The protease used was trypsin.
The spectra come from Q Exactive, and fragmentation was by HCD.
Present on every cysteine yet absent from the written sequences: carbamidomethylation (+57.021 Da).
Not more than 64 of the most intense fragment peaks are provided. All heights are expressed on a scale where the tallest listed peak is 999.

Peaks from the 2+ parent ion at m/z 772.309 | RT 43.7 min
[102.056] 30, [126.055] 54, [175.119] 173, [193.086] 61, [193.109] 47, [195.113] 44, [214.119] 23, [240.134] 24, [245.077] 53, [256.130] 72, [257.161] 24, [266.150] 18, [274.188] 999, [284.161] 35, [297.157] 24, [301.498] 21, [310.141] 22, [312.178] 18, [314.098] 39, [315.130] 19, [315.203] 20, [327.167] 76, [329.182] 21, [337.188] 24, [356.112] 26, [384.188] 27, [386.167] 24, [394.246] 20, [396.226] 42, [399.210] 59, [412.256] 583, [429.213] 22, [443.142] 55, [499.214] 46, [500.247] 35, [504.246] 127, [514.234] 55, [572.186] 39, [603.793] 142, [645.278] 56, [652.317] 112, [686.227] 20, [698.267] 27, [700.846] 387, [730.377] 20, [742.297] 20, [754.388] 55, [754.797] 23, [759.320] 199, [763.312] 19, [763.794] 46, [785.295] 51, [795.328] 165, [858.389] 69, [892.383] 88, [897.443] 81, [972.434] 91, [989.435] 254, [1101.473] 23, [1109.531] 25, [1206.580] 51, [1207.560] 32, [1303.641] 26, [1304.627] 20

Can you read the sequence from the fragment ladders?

Charge 2+ and m/z 772.309 put the neutral mass of the precursor at 1542.603 Da.

y ladder, read from the C-terminal end, beginning with water plus a proton (19.018):
y1 175.119: +156.101 = R
y2 312.178: +137.059 = H
y3 399.210: +87.032 = S
y4 514.234: +115.024 = D
y5 645.278: +131.044 = M
y6 759.320: +114.042 = N
y7 858.389: +99.069 = V
y8 972.434: +114.045 = N
y9 1101.473: +129.039 = E
MH+ minus the last y ion: 442.14 = a gap, left open

b series, reading in from the N-terminus, initial value a proton (1.007):
b? 314.098: +313.091 = a gap, left open
b? 443.142: +129.044 = E
b? 572.186: +129.044 = E
b? 686.227: +114.041 = N
b? 785.295: +99.068 = V

Combined: [313.091]EENVNMDSHR. These steps give only the mass of each gap.

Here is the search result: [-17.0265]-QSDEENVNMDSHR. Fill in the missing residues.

Gap 313.091 -> [-17.0265]-QSD (313.091)
Peptide mass: 1542.600 Da (calculated).

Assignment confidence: 0.99
Annotated peaks: 175.119 -> y1, 312.178 -> y2, 399.210 -> y3, 514.234 -> y4, 645.278 -> y5, 759.320 -> y6, 858.389 -> y7, 972.434 -> y8, 1101.473 -> y9, 314.098 -> b3, 443.142 -> b4, 572.186 -> b5, 686.227 -> b6, 785.295 -> b7, 742.297 -> y6-NH3, 763.794 -> precursor-NH3^2+, 102.056 -> imm E